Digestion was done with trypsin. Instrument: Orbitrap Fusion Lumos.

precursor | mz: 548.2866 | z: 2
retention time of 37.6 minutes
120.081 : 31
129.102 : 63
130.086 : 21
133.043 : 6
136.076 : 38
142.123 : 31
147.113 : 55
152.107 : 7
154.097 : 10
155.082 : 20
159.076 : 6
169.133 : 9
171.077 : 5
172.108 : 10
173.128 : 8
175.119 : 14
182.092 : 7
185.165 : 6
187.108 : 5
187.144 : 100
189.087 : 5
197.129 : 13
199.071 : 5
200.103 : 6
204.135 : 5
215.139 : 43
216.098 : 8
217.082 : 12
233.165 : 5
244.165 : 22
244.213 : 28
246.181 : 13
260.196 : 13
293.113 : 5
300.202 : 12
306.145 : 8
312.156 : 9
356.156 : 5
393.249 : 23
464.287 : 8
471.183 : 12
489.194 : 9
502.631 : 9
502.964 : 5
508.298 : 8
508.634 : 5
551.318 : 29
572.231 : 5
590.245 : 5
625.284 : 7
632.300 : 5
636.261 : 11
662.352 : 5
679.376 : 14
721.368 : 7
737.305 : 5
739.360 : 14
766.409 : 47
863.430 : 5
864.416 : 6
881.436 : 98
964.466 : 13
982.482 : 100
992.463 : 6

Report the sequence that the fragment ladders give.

The precursor's neutral mass is 1094.559 Da, given m/z 548.2866 and charge 2+.

y ions, from the C-terminus, starting at water plus a proton (19.018):
y1 147.113: +128.095 = K
y2 246.181: +99.068 = V
y3 393.249: +147.068 = F
y4 464.287: +71.038 = A
y5 551.318: +87.031 = S
y6 679.376: +128.058 = Q
y7 766.409: +87.033 = S
y8 881.436: +115.027 = D
y9 982.482: +101.046 = T
Remainder from the last y ion to MH+: 113.08 = L/I

The matched sequence, ITDSQSAFVK, has a theoretical mass of 1094.561 Da. The steps do not tell L from I, so the letters chosen there are not shown by the ladders.

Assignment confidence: 99%
Explained peaks:
- imm. F, 120.081
- y1-H2O, 129.102
- y1-NH3, 130.086
- y1, 147.113
- SA internal, 159.076
- a2, 187.144
- TD-CO internal, 189.087
- b2-H2O, 197.129
- TD-H2O internal, 199.071
- b2, 215.139
- SQ internal, 216.098
- TD internal, 217.082
- y2, 246.181
- SAF internal, 306.145
- b3-H2O, 312.156
- y3, 393.249
- y4, 464.287
- y5, 551.318
- y6-NH3, 662.352
- y6, 679.376
- y7, 766.409
- y8-H2O, 863.430
- y8-NH3, 864.416
- y8, 881.436
- y9-H2O, 964.466
- y9, 982.482